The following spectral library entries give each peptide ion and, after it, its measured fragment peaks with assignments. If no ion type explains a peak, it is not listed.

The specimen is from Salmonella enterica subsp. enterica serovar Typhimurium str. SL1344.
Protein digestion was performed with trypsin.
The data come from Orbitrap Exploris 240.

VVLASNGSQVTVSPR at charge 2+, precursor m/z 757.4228
[157.134 14] "int(LA-CO)" / [171.149 45] "a(2)+" / [175.118 5] "y(1)+" / [185.128 14] "int(LA)" / [199.144 68] "b(2)+" /
[213.159 7] "int(VL)" / [272.171 14] "y(2)+" / [284.196 5] "int(VLA)" / [312.229 25] "b(3)+" / [359.202 38] "y(3)+" /
[383.270 4] "b(4)+" / [458.275 9] "y(4)+" / [559.319 38] "y(5)+" / [658.391 22] "y(6)+" / [786.447 20] "y(7)+" /
[873.480 14] "y(8)+" / [930.501 57] "y(9)+" / [1044.552 41] "y(10)+" / [1113.568 12] "y(11)-H2O+" / [1114.548 16] "y(11)-NH3+" /
[1131.575 100] "y(11)+" / [1202.615 85] "y(12)+" / [1298.670 10] "y(13)-NH3+" / [1315.694 50] "y(13)+"
Estimated probability: 99%

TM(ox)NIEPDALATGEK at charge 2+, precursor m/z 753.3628
[129.102 1] "y(1)-H2O+" / [147.113 2] "y(1)+" / [185.092 6] "b(2)-CH4SO+" / [200.140 7] "int(NI-CO)" / [213.087 1] "int(PD)" /
[228.134 4] "int(NI)" / [231.080 1] "b(2)-H2O+" / [249.090 36] "b(2)+" / [262.086 4] "int(M(ox)N)" / [284.124 3] "int(PDA)" /
[299.135 5] "b(3)-CH4SO+" / [333.175 4] "y(3)+" / [345.122 3] "b(3)-H2O+" / [357.174 3] "int(NIE)" / [363.133 27] "b(3)+" /
[375.170 3] "int(M(ox)NI)" / [397.209 2] "int(PDAL)" / [434.224 14] "y(4)+" / [448.223 17] "a(4)+" / [458.211 2] "b(4)-H2O+" /
[459.193 1] "b(4)-NH3+" / [468.242 3] "int(PDALA)" / [476.218 8] "b(4)+" / [487.251 1] "y(5)-H2O+" / [505.261 18] "y(5)+" /
[569.290 2] "int(PDALAT)" / [587.244 1] "b(5)-H2O+" / [588.238 3] "b(5)-NH3+" / [605.259 2] "b(5)+" / [618.345 4] "y(6)+" /
[689.383 15] "y(7)+" / [804.413 4] "y(8)+" / [883.454 4] "y(9)-H2O+" / [884.427 2] "y(9)-NH3+" / [901.462 100] "y(9)+" /
[1012.496 19] "y(10)-H2O+" / [1030.507 53] "y(10)+" / [1143.582 15] "y(11)+" / [1240.608 4] "y(12)-NH3+" / [1257.635 39] "y(12)+"
Estimated probability: 99%

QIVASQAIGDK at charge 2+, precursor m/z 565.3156
[129.102 13] "y(1)-H2O+" / [147.114 11] "y(1)+" / [214.155 61] "a(2)+" / [224.139 16] "b(2)-H2O+" / [242.151 16] "b(2)+" /
[319.162 32] "y(3)+" / [324.193 15] "b(3)-NH3+" / [358.173 13] "int(ASQA)" / [432.245 27] "y(4)+" / [503.283 26] "y(5)+" /
[631.335 15] "y(6)+" / [718.372 63] "y(7)+" / [789.406 100] "y(8)+" / [888.472 86] "y(9)+"
Estimated probability: 99%